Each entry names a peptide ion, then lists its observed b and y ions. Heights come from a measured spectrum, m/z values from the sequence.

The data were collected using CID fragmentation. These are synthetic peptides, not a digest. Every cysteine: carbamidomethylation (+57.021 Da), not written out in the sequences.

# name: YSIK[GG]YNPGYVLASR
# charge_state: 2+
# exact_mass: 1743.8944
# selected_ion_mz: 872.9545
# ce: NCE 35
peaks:
262.151 | 40 y2
333.188 | 120 y3
364.187 | 20 b3
446.272 | 280 y4
519.256 | 50 b8^2+
545.341 | 300 y5
570.296 | 10 y10^2+
606.325 | 400 b4
691.365 | 370 y11^2+
706.864 | 20 b11^2+
708.404 | 120 y6
742.383 | 30 b12^2+
747.907 | 320 y12^2+
765.425 | 90 y7
769.388 | 539 b5
785.899 | 10 b13^2+
791.423 | 70 y13^2+
862.478 | 939 y8
883.431 | 180 b6
976.521 | 949 y9
980.484 | 40 b7
1037.505 | 40 b8
1139.584 | 999 y10
1200.568 | 150 b9
1299.637 | 170 b10
1381.722 | 80 y11
1412.721 | 130 b11
1483.758 | 90 b12
1570.790 | 30 b13

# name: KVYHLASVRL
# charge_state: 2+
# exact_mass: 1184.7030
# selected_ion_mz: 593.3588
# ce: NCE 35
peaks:
228.171 | 77 b2
273.174 | 19 y5^2+
288.203 | 38 y2
356.711 | 58 b6^2+
387.271 | 115 y3
391.234 | 154 b3
398.245 | 307 y7^2+
400.227 | 77 b7^2+
474.303 | 384 y4
479.777 | 999 y8^2+
527.811 | 903 b9^2+
528.293 | 864 b4
529.311 | 557 y9^2+
545.341 | 864 y5
641.377 | 307 b5
658.425 | 749 y6
712.414 | 96 b6
795.484 | 577 y7
799.446 | 58 b7
898.515 | 58 b8
958.547 | 500 y8
1054.616 | 38 b9
1057.615 | 173 y9

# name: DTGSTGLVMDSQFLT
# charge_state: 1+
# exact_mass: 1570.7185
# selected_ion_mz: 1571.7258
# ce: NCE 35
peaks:
632.289 | 20 b7
731.357 | 80 b8
841.376 | 100 y7
862.398 | 100 b9
940.444 | 60 y8
977.424 | 90 b10
1064.456 | 60 b11
1110.550 | 30 y10
1192.515 | 150 b12
1211.598 | 50 y11
1298.630 | 20 y12
1339.583 | 509 b13
1355.651 | 80 y13
1452.667 | 999 b14

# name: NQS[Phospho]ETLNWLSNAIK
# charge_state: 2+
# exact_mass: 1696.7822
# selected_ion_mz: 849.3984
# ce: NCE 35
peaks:
243.109 | 20 b2
260.197 | 20 y2
331.234 | 30 y3
410.107 | 30 b3
445.277 | 80 y4
529.803 | 20 y9^2+
532.309 | 290 y5
539.150 | 30 b4
580.327 | 50 y10^2+
640.197 | 40 b5
645.393 | 280 y6
728.348 | 30 y12^2+
753.281 | 110 b6
792.377 | 160 y13^2+
831.472 | 999 y7
867.324 | 30 b7
945.515 | 380 y8
1053.404 | 50 b8
1058.599 | 180 y9
1159.647 | 190 y10
1166.488 | 50 b9
1253.520 | 10 b10
1288.690 | 120 y11
1438.600 | 40 b12
1455.688 | 120 y12
1551.684 | 50 b13

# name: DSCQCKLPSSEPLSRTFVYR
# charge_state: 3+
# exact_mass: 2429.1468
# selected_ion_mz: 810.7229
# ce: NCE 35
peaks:
491.155 | 20 b4
569.822 | 170 y9^2+
634.343 | 20 y10^2+
651.186 | 40 b5
677.859 | 20 y11^2+
685.367 | 30 y5
721.375 | 40 y12^2+
769.902 | 999 y13^2+
779.281 | 40 b6
826.444 | 290 y14^2+
890.491 | 210 y15^2+
892.365 | 130 b7
970.507 | 230 y16^2+
1034.536 | 70 y17^2+
1046.993 | 10 b18^2+
1114.551 | 20 y18^2+
1128.525 | 20 b19^2+
1292.525 | 30 b11

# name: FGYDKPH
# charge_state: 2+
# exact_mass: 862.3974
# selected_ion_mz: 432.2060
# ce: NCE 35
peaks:
156.077 | 190 y1
205.097 | 410 b2
253.130 | 190 y2
330.161 | 839 y5^2+
358.672 | 889 y6^2+
368.160 | 150 b3
381.224 | 350 y3
483.187 | 310 b4
496.251 | 799 y4
611.282 | 70 b5
659.315 | 999 y5
708.335 | 140 b6
716.336 | 709 y6

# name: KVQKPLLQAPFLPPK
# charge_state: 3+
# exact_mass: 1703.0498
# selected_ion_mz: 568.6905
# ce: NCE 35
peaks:
227.655 | 20 y4^2+
228.171 | 50 b2
242.666 | 30 b4^2+
244.166 | 140 y2
341.218 | 689 y3
349.715 | 190 y6^2+
356.229 | 150 b3
385.234 | 30 y7^2+
404.276 | 50 b7^2+
449.263 | 40 y8^2+
454.302 | 100 y4
468.305 | 100 b8^2+
484.324 | 70 b4
503.824 | 200 b9^2+
505.805 | 40 y9^2+
552.350 | 50 b10^2+
562.347 | 200 y10^2+
581.377 | 20 b5
601.371 | 60 y5
610.874 | 80 y11^2+
625.885 | 110 b11^2+
674.921 | 220 y12^2+
682.427 | 669 b12^2+
694.461 | 70 b6
698.424 | 869 y6
730.953 | 380 b13^2+
738.951 | 320 y13^2+
769.461 | 430 y7
779.479 | 80 b14^2+
788.485 | 999 y14^2+
807.545 | 120 b7
897.519 | 200 y8
935.604 | 50 b8
1006.641 | 90 b9
1010.603 | 40 y9
1220.740 | 130 y11

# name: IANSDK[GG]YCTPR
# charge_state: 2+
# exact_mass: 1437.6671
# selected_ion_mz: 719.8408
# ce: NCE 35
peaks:
272.172 | 280 y2
299.171 | 50 b3
373.219 | 330 y3
386.203 | 30 b4
469.729 | 40 y6^2+
501.230 | 120 b5
527.243 | 50 y7^2+
533.250 | 480 y4
533.735 | 90 b8^2+
570.759 | 220 y8^2+
627.780 | 999 y9^2+
663.299 | 569 y10^2+
696.313 | 629 y5
743.368 | 150 b6
906.432 | 220 b7
938.451 | 380 y6
1053.478 | 200 y7
1066.462 | 240 b8
1140.510 | 220 y8
1167.510 | 250 b9
1254.553 | 70 y9
1264.563 | 10 b10
1325.590 | 10 y10